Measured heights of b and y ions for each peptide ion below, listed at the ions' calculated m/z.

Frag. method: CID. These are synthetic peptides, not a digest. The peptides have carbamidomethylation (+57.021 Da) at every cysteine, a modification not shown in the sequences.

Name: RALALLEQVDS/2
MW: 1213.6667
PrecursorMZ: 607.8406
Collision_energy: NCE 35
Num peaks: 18
221.0768 6 y2+
228.1455 1 b2+
320.1452 5 y3+
341.2296 4 b3+
384.2423 8 b7++
412.2667 10 b4+
448.2038 31 y4+
497.8058 73 b9++
525.3508 28 b5+
555.3193 100 b10++
577.2464 13 y5+
638.4348 43 b6+
690.3304 14 y6+
767.4774 30 b7+
803.4146 5 y7+
874.4517 3 y8+
895.5359 36 b8+
994.6044 33 b9+

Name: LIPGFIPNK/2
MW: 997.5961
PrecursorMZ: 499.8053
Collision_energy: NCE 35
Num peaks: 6
227.1754 9 b2+
386.7213 100 y7++
443.2633 1 y8++
471.2926 2 y4+
528.3181 1 b5+
772.4352 30 y7+

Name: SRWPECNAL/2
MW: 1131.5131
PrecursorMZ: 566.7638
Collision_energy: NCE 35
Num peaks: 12
203.1390 6 y2+
244.1404 6 b2+
430.2197 15 b3+
465.6980 3 b7++
477.2126 3 y4+
501.2165 100 b8++
656.3151 6 b5+
703.3079 12 y6+
816.3458 6 b6+
889.3873 9 y7+
930.3887 6 b7+
1001.4258 6 b8+

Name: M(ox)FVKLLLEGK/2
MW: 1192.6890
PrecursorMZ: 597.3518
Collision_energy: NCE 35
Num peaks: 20
204.1343 42 y2+
295.1111 29 b2+
333.1768 17 y3+
394.1795 56 b3+
400.7657 3 y7++
446.2609 32 y4+
450.2999 9 y8++
495.7883 2 b8++
522.2745 5 b4+
524.2990 9 b9++
559.3450 31 y5+
635.3585 12 b5+
672.4291 63 y6+
748.4426 18 b6+
800.5240 100 y7+
861.5267 25 b7+
899.5924 65 y8+
990.5693 79 b8+
1046.6609 8 y9+
1047.5907 16 b9+

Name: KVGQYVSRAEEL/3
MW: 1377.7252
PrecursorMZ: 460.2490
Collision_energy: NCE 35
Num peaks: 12
261.1445 3 y2+
338.1949 12 b6++
390.1871 1 y3+
402.2165 1 y7++
413.2507 1 b4+
495.2800 3 b9++
559.8013 16 b10++
576.3140 9 b5+
617.3253 2 y5+
624.3226 100 b11++
625.8224 28 y11++
704.3574 12 y6+

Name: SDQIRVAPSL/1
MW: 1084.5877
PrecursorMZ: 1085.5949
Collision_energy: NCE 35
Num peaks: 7
600.3100 7 b5+
699.3784 3 b6+
755.4774 3 y7+
770.4155 12 b7+
867.4683 2 b8+
883.5359 100 y8+
954.5003 3 b9+